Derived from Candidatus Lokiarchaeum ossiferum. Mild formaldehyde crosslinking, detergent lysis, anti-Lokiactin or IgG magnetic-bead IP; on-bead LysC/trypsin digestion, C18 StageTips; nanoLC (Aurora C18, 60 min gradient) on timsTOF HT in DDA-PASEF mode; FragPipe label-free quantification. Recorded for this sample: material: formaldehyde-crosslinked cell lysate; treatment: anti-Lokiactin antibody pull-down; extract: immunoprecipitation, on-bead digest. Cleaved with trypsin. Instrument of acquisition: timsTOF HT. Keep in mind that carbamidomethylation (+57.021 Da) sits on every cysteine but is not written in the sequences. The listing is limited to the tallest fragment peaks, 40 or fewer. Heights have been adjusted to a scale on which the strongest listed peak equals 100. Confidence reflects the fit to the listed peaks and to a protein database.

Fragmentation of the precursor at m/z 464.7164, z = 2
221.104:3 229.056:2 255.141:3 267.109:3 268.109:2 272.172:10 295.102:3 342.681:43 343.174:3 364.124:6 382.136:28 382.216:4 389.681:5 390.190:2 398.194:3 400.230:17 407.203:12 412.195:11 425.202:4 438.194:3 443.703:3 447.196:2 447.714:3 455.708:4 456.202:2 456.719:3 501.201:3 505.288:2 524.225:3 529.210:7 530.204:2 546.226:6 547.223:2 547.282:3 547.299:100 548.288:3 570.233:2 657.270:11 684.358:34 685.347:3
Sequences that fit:
- DEHFQPR: confident
Chemical formula: C40H57N13O13
Theoretical neutral mass: 927.4199 Da
Precursor error: -1.8 ppm
Intensity explained: 74%
Backbone bonds with an ion: 5 of 6
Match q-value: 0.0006
Protein match: 3-ketoacyl-CoA thiolase (NEF87_001581, A0ABY6HP46)
Position in protein: 301-307
Species: Candidatus Lokiarchaeum
Neutral mass: 927.418 Da
Order not fixed by the main ion series: P6-R7
Fragment ions:
ion	m/z
internal EH	267.109
y2	272.172
y5++	342.681
b3-H2O	364.124
b3	382.136
y6-H2O++	398.194
y3	400.230
y6++	407.203
prec-H2O++	455.708
prec-NH3++	456.202
b4	529.210
y4	547.299
y5	684.358